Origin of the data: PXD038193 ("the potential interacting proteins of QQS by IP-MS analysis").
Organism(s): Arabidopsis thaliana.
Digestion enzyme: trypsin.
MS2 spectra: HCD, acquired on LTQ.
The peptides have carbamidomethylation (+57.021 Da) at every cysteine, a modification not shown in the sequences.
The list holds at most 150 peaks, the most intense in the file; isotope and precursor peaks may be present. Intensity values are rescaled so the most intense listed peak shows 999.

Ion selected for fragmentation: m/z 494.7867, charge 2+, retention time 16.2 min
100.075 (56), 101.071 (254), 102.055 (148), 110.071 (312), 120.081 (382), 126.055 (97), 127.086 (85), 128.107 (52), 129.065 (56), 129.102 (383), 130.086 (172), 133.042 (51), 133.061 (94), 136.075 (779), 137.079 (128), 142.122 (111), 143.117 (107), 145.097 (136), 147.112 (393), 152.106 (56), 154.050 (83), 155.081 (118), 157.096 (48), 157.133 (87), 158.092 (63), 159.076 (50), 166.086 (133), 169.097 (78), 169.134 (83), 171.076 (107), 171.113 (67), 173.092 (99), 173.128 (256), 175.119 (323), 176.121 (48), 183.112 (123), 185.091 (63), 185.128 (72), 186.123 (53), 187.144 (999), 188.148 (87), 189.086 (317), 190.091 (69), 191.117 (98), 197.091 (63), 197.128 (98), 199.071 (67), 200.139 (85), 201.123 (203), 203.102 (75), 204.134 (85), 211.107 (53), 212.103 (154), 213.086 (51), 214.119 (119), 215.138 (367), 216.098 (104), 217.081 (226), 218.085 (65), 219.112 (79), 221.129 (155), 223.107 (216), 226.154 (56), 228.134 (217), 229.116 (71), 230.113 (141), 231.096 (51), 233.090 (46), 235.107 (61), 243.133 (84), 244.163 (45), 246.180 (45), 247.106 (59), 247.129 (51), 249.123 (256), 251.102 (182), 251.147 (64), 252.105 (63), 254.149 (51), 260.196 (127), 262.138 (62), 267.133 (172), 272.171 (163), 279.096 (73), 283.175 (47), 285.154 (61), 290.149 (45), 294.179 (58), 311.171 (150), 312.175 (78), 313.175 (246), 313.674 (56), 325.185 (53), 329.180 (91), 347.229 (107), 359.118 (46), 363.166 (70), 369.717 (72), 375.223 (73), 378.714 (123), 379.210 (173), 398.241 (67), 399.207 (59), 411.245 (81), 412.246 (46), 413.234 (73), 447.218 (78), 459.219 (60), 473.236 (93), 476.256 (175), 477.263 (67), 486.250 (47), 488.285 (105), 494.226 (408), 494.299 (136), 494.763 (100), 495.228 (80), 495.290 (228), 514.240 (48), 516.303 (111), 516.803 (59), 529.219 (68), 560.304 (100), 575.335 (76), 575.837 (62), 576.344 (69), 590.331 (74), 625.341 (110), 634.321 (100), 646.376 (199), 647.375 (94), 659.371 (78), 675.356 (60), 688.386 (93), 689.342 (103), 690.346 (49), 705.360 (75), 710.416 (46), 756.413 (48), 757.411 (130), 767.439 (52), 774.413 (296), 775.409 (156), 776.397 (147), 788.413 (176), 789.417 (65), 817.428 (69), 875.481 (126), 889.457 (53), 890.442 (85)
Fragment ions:
m/z 147.112: y1 +K
m/z 260.196: y2 +L
m/z 347.229: y3 +S
m/z 575.335: y5 +VE
m/z 646.376: y6 +A
m/z 875.481: y8 +TQ
m/z 215.138: b2 +LT
m/z 129.102: y1-H2O
m/z 130.086: y1-NH3
m/z 757.411: y7-NH3
m/z 378.714: y7-H2O^2+
m/z 379.210: y7-NH3^2+
m/z 197.128: b2-H2O
m/z 325.185: b3-H2O
m/z 187.144: a2
m/z 101.071: imm(Q)
m/z 102.055: imm(E)
m/z 188.148: a2 M+1
m/z 647.375: y6 M+1
Leading candidate: LTQAVESLK (confidence 0.99)
Mods: none
Formula: C43H77N11O15
Theoretical neutral mass: 987.5601 Da
Explained intensity: 22%
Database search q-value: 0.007
Order not shown by the fragments: V5-E6